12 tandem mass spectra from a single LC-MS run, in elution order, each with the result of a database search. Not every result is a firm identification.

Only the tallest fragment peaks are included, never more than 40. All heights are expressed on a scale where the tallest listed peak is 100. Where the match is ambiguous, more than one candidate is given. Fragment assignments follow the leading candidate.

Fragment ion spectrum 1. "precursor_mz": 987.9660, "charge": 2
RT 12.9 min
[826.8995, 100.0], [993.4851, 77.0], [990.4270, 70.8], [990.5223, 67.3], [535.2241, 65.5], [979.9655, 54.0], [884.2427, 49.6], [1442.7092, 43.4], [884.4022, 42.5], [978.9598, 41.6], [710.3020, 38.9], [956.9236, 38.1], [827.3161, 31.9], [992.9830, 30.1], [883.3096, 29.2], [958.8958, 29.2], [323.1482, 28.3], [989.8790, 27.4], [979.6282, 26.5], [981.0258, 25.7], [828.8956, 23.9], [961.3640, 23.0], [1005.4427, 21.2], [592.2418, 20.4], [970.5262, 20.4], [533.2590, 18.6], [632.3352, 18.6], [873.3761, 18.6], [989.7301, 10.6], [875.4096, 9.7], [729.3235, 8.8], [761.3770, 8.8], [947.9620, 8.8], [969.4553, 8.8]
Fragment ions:
* 533.2590 = y4
* 632.3352 = y5
* 761.3770 = y6
* 1005.4427 = y8
* 826.8995 = y14++
* 323.1482 = b3
* 535.2241 = b5
* 592.2418 = b6
* 875.4096 = y15-NH3++
* 978.9598 = precursor-H2O++
Putative IDs:
  AHNPN[Deamidated]GHLKEDEVTQER - medium, 70%
  something unlisted - very low, 30%

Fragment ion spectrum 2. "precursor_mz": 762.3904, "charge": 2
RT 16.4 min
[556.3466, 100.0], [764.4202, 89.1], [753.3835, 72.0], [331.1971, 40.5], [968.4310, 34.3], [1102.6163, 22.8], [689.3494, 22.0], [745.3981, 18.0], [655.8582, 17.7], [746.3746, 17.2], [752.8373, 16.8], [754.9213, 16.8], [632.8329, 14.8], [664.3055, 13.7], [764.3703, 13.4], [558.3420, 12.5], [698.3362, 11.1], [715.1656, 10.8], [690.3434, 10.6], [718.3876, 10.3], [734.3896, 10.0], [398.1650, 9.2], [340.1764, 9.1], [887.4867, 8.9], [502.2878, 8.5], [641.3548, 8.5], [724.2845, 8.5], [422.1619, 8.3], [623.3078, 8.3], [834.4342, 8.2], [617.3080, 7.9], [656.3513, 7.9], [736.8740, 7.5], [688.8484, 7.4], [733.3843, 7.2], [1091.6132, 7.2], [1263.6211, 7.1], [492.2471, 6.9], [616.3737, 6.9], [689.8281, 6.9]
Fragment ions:
* 331.1971 = y3
* 556.3466 = y5
* 834.4342 = y7
* 1263.6211 = y11
* 688.8484 = y12++
* 690.3434 = b6
* 968.4310 = b8
* 689.3494 = b12++
* 623.3078 = y11-H2O++
* 753.3835 = precursor-H2O++
Putative IDs:
  FLEN[Deamidated]GKYDPKPSK - fairly high, 90%
Chemical formula: C70H106N16O22
Explained intensity: 43%
Bond coverage: 6 of 12

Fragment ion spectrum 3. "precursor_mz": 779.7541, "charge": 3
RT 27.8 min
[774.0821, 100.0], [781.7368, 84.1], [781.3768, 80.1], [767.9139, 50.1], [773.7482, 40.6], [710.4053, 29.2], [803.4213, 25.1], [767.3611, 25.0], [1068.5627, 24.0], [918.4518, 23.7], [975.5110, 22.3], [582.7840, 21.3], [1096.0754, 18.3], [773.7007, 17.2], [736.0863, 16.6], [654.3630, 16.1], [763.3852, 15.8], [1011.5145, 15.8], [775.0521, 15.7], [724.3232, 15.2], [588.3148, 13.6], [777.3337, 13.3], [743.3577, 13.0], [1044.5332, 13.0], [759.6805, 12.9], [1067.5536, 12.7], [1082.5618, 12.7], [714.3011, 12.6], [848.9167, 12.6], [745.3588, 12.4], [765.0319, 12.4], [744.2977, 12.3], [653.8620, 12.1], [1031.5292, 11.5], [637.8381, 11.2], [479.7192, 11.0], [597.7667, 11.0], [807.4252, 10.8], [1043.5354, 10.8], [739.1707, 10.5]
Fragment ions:
* 803.4213 = y9
* 918.4518 = y10
* 1031.5292 = y11
* 653.8620 = b11++
* 710.4053 = b12++
* 767.9139 = b13++
* 975.5110 = b18++
* 1067.5536 = b20++
* 1096.0754 = b21++
* 773.7482 = precursor-H2O+++
* 774.0821 = precursor-NH3+++
* 654.3630 = b11++ isotope
Putative IDs:
  QRPREEVALQVIN[Deamidated]GATGEALGK - fairly high, 90%
Chemical formula: C99H169N31O34
Explained intensity: 40%
Bond coverage: 6 of 21

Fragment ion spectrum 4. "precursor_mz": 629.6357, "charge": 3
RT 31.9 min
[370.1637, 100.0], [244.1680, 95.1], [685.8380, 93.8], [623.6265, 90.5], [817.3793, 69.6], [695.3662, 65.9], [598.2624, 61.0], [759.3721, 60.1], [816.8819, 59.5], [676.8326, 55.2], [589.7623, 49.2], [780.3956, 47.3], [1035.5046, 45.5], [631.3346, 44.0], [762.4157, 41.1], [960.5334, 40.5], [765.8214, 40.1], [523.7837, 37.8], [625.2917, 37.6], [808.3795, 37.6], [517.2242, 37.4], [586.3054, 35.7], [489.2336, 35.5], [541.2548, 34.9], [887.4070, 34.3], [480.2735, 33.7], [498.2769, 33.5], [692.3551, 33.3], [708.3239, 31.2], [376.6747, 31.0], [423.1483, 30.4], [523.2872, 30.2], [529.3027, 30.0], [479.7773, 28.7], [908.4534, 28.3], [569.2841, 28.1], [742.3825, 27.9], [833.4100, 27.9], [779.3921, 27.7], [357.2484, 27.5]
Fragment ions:
* 244.1680 = y2
* 357.2484 = y3
* 529.3027 = y5
* 692.3551 = y6
* 779.3921 = y7
* 1035.5046 = y10
* 685.8380 = y13++
* 759.3721 = y14++
* 816.8819 = y15++
* 370.1637 = b3
* 517.2242 = b4
* 598.2624 = b11++
* 708.3239 = b13++
* 765.8214 = b14++
* 676.8326 = y13-H2O++
* 808.3795 = y15-NH3++
* 589.7623 = b11-NH3++
* 489.2336 = a4
* 623.6265 = precursor-H2O+++
* 423.1483 = SYGD internal
* 817.3793 = y15++ isotope
Putative IDs:
  [Delta:H(2)C(2)]-LDDFPHTGAQSYGDLPK - medium, 80%
  something unlisted - very low, 20%

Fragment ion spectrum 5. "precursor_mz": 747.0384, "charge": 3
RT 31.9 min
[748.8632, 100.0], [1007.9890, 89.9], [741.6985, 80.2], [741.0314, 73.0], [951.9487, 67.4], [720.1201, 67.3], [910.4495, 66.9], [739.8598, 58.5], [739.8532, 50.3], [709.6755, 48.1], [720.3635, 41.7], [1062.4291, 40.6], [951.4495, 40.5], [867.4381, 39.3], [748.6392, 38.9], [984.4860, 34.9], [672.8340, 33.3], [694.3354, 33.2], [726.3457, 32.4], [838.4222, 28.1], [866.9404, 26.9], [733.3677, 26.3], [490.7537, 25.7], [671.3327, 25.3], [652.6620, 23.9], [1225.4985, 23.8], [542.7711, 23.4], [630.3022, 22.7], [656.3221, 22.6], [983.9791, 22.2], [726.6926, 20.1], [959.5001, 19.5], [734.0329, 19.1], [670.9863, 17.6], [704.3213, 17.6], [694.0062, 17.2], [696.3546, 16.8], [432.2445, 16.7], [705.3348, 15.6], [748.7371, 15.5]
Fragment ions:
* 432.2445 = y4
* 490.7537 = y9++
* 630.3022 = b11++
* 741.0314 = precursor-H2O+++
Putative IDs:
  LN[Deamidated]GHLKADDFFGTDKFPTSK - very low, 30%
  something unlisted - medium, 70%

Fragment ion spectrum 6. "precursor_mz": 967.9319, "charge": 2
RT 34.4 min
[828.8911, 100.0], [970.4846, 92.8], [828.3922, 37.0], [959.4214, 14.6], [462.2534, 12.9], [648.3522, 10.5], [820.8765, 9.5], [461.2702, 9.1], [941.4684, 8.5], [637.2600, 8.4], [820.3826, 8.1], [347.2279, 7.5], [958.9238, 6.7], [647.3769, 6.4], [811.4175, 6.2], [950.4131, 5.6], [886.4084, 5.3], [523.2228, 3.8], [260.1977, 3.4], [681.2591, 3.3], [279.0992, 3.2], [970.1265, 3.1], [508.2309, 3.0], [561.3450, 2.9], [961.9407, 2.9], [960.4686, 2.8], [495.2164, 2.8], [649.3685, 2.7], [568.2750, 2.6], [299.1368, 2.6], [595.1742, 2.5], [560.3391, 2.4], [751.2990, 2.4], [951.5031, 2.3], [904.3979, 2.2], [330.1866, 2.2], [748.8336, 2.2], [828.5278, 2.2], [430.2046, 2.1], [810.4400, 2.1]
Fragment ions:
* 260.1977 = y2
* 347.2279 = y3
* 461.2702 = y4
* 560.3391 = y5
* 647.3769 = y6
* 810.4400 = y7
* 941.4684 = y8
* 828.8911 = y14++
* 886.4084 = y15++
* 279.0992 = b2
* 523.2228 = b4
* 637.2600 = b5
* 751.2990 = b6
* 820.3826 = y14-NH3++
* 958.9238 = precursor-H2O++
* 959.4214 = precursor-NH3++
Putative IDs:
  YDPFNNN[Deamidated]QMYSVNSIK - low, 55%
  YDPFNN[Deamidated]NQMYSVNSIK - very low, 25%
  YDPFNNNQ[Deamidated]MYSVNSIK - very low, 10%
  YDPFN[Deamidated]NNQMYSVNSIK - very low, 5%
Too few site-determining ions to place the modification firmly.
Protein match: TonB-linked outer membrane protein, SusC/RagA family (SAMN02927916_3564, A0ABY0M307)

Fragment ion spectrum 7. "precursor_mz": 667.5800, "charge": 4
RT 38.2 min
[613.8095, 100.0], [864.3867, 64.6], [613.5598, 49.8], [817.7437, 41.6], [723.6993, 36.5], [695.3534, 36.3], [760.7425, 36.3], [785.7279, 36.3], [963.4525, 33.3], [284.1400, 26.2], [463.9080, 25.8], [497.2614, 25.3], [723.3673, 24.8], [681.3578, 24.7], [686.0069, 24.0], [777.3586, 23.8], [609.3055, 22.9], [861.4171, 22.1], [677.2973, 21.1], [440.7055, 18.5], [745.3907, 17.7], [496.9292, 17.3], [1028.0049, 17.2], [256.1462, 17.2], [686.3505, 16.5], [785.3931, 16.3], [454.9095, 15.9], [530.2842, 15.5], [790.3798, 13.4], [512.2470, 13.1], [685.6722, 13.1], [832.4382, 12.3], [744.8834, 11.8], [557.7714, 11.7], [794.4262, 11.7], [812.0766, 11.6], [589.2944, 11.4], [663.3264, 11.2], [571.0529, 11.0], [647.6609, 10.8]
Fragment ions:
* 589.2944 = y5
* 777.3586 = y7
* 864.3867 = y8
* 963.4525 = y9
* 1028.0049 = y19++
* 685.6722 = y19+++
* 723.3673 = y20+++
* 785.3931 = y21+++
* 817.7437 = y22+++
* 613.5598 = y22++++
* 663.3264 = precursor-NH3++++
* 512.2470 = PWLN[Deamidated] internal
* 613.8095 = y22++++ isotope
* 686.0069 = y19+++ isotope
* 723.6993 = y20+++ isotope
* 785.7279 = y21+++ isotope
Putative IDs:
  DTPWLN[Deamidated]GKHTIFGHVVSGMDNVNK - medium, 75%
  something unlisted - very low, 25%

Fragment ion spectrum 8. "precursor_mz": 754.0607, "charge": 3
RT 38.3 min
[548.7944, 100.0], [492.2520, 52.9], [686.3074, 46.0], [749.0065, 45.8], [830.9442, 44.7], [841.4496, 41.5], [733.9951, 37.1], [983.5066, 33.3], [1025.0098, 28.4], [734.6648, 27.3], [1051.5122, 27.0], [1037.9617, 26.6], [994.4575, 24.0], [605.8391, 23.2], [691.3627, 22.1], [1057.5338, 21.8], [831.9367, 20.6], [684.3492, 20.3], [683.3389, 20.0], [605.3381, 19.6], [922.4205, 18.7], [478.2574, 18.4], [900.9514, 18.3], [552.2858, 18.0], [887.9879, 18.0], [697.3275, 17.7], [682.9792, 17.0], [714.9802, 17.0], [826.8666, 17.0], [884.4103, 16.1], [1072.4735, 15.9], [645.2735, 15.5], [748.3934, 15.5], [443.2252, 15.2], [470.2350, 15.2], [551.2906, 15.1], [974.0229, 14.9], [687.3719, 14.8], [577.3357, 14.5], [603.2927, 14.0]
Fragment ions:
* 1051.5122 = y10
* 841.4496 = y16++
* 683.3389 = y19+++
* 983.5066 = b9
* 492.2520 = b9++
* 548.7944 = b10++
* 605.3381 = b11++
* 691.3627 = b13++
* 900.9514 = b17++
* 1057.5338 = b20++
* 748.3934 = precursor-NH3+++
* 605.8391 = b11++ isotope
Putative IDs:
  LVNN[Deamidated]HPGLHLIGDFSNAIEAK - low, 45%
  LVN[Deamidated]NHPGLHLIGDFSNAIEAK - very low, 35%
  something unlisted - very low, 20%
Too few site-determining ions to place the modification firmly.
Protein match: LytTR family two component transcriptional regulator (yehT_6, A0A1G5GVA4)

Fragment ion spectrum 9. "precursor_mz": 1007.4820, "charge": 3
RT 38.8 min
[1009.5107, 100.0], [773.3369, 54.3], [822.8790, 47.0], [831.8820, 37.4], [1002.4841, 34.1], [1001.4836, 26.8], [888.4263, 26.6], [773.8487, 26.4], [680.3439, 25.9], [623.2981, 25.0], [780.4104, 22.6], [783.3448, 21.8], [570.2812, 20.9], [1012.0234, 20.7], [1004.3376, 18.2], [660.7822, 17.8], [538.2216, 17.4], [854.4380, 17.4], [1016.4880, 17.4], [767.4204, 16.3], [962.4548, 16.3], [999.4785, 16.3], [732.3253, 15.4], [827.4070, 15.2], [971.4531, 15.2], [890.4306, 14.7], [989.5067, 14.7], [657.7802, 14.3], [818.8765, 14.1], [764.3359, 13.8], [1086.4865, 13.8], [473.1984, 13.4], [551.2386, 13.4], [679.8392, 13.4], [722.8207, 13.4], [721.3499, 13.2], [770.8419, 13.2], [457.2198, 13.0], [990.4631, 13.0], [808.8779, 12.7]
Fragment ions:
* 767.4204 = y6
* 623.2981 = y10++
* 679.8392 = y11++
* 551.2386 = b5
* 827.4070 = b7
* 990.4631 = b8
* 660.7822 = b12++
* 831.8820 = b16++
* 888.4263 = b17++
* 722.8207 = b14-H2O++
* 773.3369 = b15-H2O++
* 773.8487 = b15-NH3++
* 822.8790 = b16-H2O++
* 962.4548 = a8
* 1001.4836 = precursor-H2O+++
Putative IDs:
  KN[Deamidated]GYSYIYGTGDAATVLYAEDKYDITK - very low, 35%
  something unlisted - medium, 65%

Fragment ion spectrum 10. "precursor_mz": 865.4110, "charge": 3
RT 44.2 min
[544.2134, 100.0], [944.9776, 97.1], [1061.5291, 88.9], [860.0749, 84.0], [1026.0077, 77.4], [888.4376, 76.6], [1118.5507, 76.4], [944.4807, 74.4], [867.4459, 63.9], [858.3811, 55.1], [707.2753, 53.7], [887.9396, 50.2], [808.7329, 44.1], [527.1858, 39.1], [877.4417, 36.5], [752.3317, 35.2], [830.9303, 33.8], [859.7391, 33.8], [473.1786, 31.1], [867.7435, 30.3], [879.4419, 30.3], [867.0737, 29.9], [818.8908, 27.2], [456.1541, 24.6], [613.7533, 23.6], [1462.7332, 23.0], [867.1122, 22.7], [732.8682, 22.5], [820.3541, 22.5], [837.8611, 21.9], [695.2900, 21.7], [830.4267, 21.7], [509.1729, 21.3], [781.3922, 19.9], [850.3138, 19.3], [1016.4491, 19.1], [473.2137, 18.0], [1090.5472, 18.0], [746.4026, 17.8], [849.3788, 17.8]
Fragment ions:
* 830.4267 = y14++
* 887.9396 = y15++
* 944.4807 = y16++
* 1026.0077 = y17++
* 1061.5291 = y18++
* 1118.5507 = y19++
* 473.1786 = b4
* 544.2134 = b5
* 707.2753 = b6
* 820.3541 = b7
* 456.1541 = b4-NH3
* 527.1858 = b5-NH3
* 858.3811 = b15-H2O++
* 859.7391 = precursor-NH3+++
* 830.9303 = y14++ isotope
* 860.0749 = precursor-NH3+++ isotope
* 888.4376 = y15++ isotope
* 944.9776 = y16++ isotope
Putative IDs:
  N[Deamidated]GWNAYIDGQLTDHFPVDYVLR - fairly high, 85%
  something unlisted - very low, 15%
Chemical formula: C119H168N30O36
Explained intensity: 64%
Bond coverage: 6 of 21

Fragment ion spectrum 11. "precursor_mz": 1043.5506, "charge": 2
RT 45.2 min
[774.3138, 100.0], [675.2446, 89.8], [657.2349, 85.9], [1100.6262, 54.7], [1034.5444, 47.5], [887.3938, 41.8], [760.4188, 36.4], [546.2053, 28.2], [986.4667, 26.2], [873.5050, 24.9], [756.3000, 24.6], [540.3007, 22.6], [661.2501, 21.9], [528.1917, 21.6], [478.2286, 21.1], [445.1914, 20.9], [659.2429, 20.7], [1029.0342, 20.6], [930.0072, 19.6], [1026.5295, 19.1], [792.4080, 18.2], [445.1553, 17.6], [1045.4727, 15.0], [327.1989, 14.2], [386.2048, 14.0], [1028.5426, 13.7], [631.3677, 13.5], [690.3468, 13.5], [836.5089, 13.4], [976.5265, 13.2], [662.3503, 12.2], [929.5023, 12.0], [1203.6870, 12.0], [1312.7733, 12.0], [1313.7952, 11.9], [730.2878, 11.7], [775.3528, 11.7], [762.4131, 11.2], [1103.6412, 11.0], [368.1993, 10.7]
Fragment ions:
* 631.3677 = y5
* 760.4188 = y6
* 873.5050 = y7
* 1100.6262 = y9
* 1312.7733 = y11
* 929.5023 = y16++
* 445.1553 = b4
* 546.2053 = b5
* 675.2446 = b6
* 774.3138 = b7
* 887.3938 = b8
* 986.4667 = b9
* 528.1917 = b5-H2O
* 657.2349 = b6-H2O
* 756.3000 = b7-H2O
* 1034.5444 = precursor-H2O++
* 327.1989 = LVN internal
* 445.1914 = DTEV internal
* 930.0072 = y16++ isotope
Putative IDs:
  [Delta:H(2)C(2)]-SDTDTEVLVNLIEEVQKK - fairly high, 90%
Explained intensity: 68%
Bond coverage: 10 of 17
Protein match: Glutamine--fructose-6-phosphate aminotransferase [isomerizing] (glmS, A0A444VX27)

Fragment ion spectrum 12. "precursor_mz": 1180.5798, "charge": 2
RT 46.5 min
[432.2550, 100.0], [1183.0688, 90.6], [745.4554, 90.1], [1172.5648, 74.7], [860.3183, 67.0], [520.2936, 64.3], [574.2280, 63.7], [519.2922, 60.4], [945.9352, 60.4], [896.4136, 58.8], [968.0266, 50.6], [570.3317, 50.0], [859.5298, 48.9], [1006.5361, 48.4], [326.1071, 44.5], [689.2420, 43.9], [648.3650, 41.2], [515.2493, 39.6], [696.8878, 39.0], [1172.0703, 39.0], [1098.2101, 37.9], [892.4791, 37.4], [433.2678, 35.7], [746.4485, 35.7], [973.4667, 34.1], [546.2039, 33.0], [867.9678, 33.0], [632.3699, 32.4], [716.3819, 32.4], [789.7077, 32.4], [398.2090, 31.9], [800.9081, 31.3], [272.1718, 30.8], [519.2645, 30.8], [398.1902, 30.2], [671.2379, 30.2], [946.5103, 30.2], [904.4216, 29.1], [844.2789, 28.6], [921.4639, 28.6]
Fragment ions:
* 432.2550 = y4
* 519.2922 = y5
* 632.3699 = y6
* 745.4554 = y7
* 574.2280 = b8
* 689.2420 = b9
* 860.3183 = b12
* 326.1071 = b5-NH3
* 671.2379 = b9-H2O
* 1172.0703 = precursor-NH3++
* 1172.5648 = precursor-NH3++ isotope
Putative IDs:
  GGGGNSGSN[Deamidated]GGGPSLMDVILLSSLGR - low, 55%
  GGGGN[Deamidated]SGSNGGGPSLMDVILLSSLGR - very low, 5%
  something unlisted - low, 40%
Too few site-determining ions to place the modification firmly.

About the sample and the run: Origin (species): Flavobacterium sp. F52. Cultures harvested at mid-late growth, lysed by boiling in LDS buffer, single SDS-PAGE gel band excised, reduced/alkylated, trypsin digested; nanoLC-ESI-MS/MS on Orbitrap Fusion, 60 min gradient, 25 cm column; MaxQuant LFQ. Experimental condition: strain: DSM2064 (UW101); material: whole cells; medium: minimal A medium with glucose. The peptides result from digestion with trypsin. The instrument in this experiment was Orbitrap Fusion.